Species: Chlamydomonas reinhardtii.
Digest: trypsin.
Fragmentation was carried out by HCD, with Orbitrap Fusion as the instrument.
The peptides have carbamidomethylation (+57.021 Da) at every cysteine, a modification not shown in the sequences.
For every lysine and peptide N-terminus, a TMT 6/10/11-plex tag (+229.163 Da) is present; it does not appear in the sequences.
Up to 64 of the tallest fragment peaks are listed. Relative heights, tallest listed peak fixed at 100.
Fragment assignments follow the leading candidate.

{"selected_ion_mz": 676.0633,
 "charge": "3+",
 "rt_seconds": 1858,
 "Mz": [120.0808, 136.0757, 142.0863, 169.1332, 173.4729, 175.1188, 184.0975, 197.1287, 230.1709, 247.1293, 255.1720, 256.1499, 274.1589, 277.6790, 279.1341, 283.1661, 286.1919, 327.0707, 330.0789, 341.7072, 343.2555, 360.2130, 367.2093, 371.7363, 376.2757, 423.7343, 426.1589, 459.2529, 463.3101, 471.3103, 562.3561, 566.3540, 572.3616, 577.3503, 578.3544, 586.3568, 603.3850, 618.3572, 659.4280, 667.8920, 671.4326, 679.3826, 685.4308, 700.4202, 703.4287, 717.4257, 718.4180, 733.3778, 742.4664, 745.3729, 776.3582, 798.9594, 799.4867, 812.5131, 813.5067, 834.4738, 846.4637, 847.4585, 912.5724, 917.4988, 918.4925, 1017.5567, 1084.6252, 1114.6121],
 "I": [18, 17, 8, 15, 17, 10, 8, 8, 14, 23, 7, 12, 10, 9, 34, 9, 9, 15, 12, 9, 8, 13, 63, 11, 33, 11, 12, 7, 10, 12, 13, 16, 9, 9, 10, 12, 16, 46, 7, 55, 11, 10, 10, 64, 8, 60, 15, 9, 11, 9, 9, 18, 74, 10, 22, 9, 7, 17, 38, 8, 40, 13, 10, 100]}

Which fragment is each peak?
175.1188 -> y1 +R | 603.3850 -> y5 | 718.4180 -> y6 +D | 847.4585 -> y7 +E | 918.4925 -> y8 +A | 1017.5567 -> y9 +V | 1114.6121 -> y10 +P | 343.2555 -> b1 +I | 471.3103 -> b2 +Q | 572.3616 -> b3 +T | 700.4202 -> b4 +Q | 799.4867 -> b5 +V | 912.5724 -> b6 +L | 586.3568 -> y5-NH3 | 230.1709 -> tag ion

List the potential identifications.
  IQTQVLPVAEDTITIR	almost certain, 99%

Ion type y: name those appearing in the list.
y1, y5, y6, y7, y8, y9 and y10.

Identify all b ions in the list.
b1, b2, b3, b4, b5 and b6.

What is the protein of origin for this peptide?
Flavodoxin-like domain-containing protein (CHLRE_16g691800v5, A0A2K3CSH6), residues 71 to 86.